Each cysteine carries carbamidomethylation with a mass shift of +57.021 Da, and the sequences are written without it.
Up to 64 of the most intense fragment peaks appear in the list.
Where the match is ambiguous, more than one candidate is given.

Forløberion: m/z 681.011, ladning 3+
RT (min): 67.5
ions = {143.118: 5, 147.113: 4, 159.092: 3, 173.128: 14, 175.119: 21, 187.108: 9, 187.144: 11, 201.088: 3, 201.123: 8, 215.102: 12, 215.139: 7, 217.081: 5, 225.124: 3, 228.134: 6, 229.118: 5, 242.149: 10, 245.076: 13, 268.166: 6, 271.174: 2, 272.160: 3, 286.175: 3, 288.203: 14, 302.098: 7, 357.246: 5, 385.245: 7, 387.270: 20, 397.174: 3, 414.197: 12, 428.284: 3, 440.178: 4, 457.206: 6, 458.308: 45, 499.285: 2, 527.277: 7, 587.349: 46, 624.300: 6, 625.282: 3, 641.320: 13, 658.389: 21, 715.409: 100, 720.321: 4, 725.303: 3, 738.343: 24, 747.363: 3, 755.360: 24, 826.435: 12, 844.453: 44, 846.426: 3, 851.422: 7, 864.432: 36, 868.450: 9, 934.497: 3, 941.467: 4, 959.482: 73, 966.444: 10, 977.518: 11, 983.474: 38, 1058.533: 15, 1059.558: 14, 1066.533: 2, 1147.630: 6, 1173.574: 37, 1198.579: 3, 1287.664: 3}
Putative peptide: LQGDLNNLDVDEGAEAVLR
Match confidence: almost certain, 99%
Modifications: none | Formula: C85H141N25O33 | Monoisotopic mass: 2040.0124 Da | Matched intensity: 81% | Backbone bonds with an ion: 16 of 18 | From protein: DNA repair protein RAD50 (SMACR_00184, A0A8S9A5H8)
Peak annotations: [(175.119, "y(1) +R"), (288.203, "y(2) +L"), (387.270, "y(3) +V"), (458.308, "y(4) +A"), (587.349, "y(5) +E"), (658.389, "y(6) +A"), (715.409, "y(7) +G"), (844.453, "y(8) +E"), (959.482, "y(9) +D"), (1058.533, "y(10) +V"), (1173.574, "y(11) +D"), (242.149, "b(2) +LQ"), (414.197, "b(4) +GD"), (527.277, "b(5) +L"), (641.320, "b(6) +N"), (755.360, "b(7) +N"), (868.450, "b(8) +L"), (983.474, "b(9) +D"), (826.435, "y(8)-H2O"), (941.467, "y(9)-H2O"), (225.124, "b(2)-NH3"), (397.174, "b(4)-NH3"), (624.300, "b(6)-NH3"), (738.343, "b(7)-NH3"), (851.422, "b(8)-NH3"), (966.444, "b(9)-NH3"), (271.174, "a(3)"), (499.285, "a(5)"), (187.108, "int DV-CO"), (201.088, "int AE"), (201.123, "int DL-CO"), (215.102, "int DV"), (217.081, "int DE-CO"), (228.134, "int LN"), (229.118, "int DL"), (245.076, "int DE"), (302.098, "int DEG"), (457.206, "int DLNN")]

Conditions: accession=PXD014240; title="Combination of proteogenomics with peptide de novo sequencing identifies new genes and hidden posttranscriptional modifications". The sample originates from Sordaria macrospora. Sample conditions: strain: R19027 (wild type); genotype: wild type; genome: PRJNA391581; material: mycelium; time: 7 days; medium: BMM liquid medium; method: trypsin digestion, pH 8. The enzyme used for digestion was trypsin.